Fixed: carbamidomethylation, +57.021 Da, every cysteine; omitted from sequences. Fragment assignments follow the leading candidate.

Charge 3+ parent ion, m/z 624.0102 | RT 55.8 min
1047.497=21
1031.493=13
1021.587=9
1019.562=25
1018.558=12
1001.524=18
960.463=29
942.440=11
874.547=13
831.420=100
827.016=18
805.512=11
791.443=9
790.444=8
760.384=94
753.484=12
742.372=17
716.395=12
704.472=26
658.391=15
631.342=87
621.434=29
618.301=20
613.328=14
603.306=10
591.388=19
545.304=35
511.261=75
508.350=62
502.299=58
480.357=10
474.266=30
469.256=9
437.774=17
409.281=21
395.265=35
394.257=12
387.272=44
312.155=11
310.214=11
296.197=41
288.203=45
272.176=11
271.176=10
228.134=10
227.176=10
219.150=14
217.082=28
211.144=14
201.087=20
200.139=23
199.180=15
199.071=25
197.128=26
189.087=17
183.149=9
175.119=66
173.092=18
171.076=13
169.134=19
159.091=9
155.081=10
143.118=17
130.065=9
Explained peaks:
175.119 → y1 +R
288.203 → y2 +L
387.272 → y3 +V
502.299 → y4 +D
631.342 → y5 +E
760.384 → y6 +E
831.420 → y7 +A
960.463 → y8 +E
1047.497 → y9 +S
211.144 → b2 +IP
310.214 → b3 +V
409.281 → b4 +V
508.350 → b5 +V
621.434 → b6 +L
271.176 → y2-NH3
613.328 → y5-H2O
742.372 → y6-H2O
704.472 → b7-H2O
805.512 → b8-H2O
1021.587 → b10-H2O
183.149 → a2
480.357 → a5
169.134 → internal PV-CO
171.076 → internal TS-H2O
173.092 → internal EA-CO
189.087 → internal TS
197.128 → internal PV
199.071 → internal SE-H2O
201.087 → internal EA
217.082 → internal SE
296.197 → internal PVV
395.265 → internal PVVV
Best hit: IPVVVLTTSEAEEDVLR
Probability correct: 99%
Other possibilities: none
Chemical formula: C82H140N20O29; Precursor mass error: -0.4 ppm; Cleavages seen: 14 of 16; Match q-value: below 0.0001; Protein match: Transcriptional regulatory protein (FRAAL0653, Q0RSX7); Organism: Frankia alni; Measured neutral mass: 1869.009 Da; Order not fixed by the main ion series: I1-P2

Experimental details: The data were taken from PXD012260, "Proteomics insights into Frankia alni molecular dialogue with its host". Sample species: Frankia alni ACN14a. Sample details: strain: ACN14a. Protein digestion was performed with trypsin. Data acquired on Q Exactive.